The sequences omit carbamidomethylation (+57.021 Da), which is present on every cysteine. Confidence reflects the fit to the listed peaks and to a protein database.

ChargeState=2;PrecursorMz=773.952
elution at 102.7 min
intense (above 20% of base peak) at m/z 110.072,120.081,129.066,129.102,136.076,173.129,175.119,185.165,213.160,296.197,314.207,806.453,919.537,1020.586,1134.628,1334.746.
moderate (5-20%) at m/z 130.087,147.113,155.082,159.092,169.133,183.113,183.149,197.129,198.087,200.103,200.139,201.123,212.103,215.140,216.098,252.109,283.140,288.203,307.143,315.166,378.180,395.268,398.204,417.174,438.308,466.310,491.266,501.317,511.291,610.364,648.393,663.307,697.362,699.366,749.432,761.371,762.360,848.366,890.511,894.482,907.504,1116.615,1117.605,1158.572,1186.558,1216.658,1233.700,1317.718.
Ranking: {"VITVNTIGTFNVIR": "99%"}
PTMs: none
Monoisotopic mass: 1545.8879 Da
From protein: 3-hydroxyacyl-CoA dehydrogenase type-2 (GEV33_007265, A0A8J6LCI3)
Species: Tenebrio molitor
Measured neutral mass: 1545.889 Da
Residues whose order the peaks leave open: V1-I2, T9-F10, N11-V12
Fragment assignments:
  175.119 y1
  288.203 y2
  501.317 y4
  749.432 y6
  806.453 y7
  919.537 y8
  1020.586 y9
  1134.628 y10
  1233.700 y11
  1334.746 y12
  213.160 b2
  314.207 b3
  1116.615 y10-H2O
  1117.605 y10-NH3
  1317.718 y12-NH3
  296.197 b3-H2O
  395.268 b4-H2O
  185.165 a2
  173.129 int TV-CO
  183.113 int TV-H2O
  197.129 int IT-H2O
  198.087 int NT-H2O
  201.123 int TV
  215.140 int IT
  216.098 int NT
  315.166 int TVN
  120.081 imm. F

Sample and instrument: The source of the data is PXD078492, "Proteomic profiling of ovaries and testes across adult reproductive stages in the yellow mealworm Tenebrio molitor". Organism(s): Tenebrio molitor. Sample conditions: material: ovary; time: 1 days post-eclosion. Proteolytic enzyme: trypsin. The spectra come from Q Exactive HF, and fragmentation was by HCD.